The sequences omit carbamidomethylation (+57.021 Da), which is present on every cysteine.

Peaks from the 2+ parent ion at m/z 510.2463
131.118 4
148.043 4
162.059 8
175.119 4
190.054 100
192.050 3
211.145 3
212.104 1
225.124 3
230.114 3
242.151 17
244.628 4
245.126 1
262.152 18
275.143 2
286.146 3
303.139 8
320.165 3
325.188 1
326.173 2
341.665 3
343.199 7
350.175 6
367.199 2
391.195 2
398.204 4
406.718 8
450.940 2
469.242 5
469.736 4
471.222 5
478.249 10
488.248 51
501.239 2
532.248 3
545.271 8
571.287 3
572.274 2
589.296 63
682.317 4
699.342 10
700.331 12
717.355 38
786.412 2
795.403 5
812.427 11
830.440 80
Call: (ac)-M(ox)LQTPESR (confidence 0.99)
PTMs: acetylation on the N-terminus and oxidation on M1 | Precursor error: +2.6 ppm | Matched intensity: 89% | Bond coverage: 7 of 7 | Protein's organism: Homo sapiens | Precursor neutral mass: 1018.478 Da
Identified fragments:
a1 162.059
y1 175.119
b1 190.054
internal-QT-H2O 212.104
internal-QT 230.114
internal-LQ 242.151
y4^2 244.628
y2-NH3 245.126
y2 262.152
a2 275.143
y5-H2O^2 286.146
b2 303.139
internal-LQT-H2O 325.188
internal-LQT 343.199
y6-H2O^2 350.175
b3-CH4SO 367.199
y3 391.195
y7-H2O^2 406.718
y4-NH3 471.222
precursor-CH4SO^2 478.249
y4 488.248
precursor-H2O^2 501.239
b4 532.248
y5-H2O 571.287
y5-NH3 572.274
y5 589.296
y6-H2O 699.342
y6-NH3 700.331
y6 717.355
y7-H2O 812.427
y7 830.440

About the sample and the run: Source organism: Homo sapiens. The proteins had been digested by trypsin. Fragmentation was done with HCD.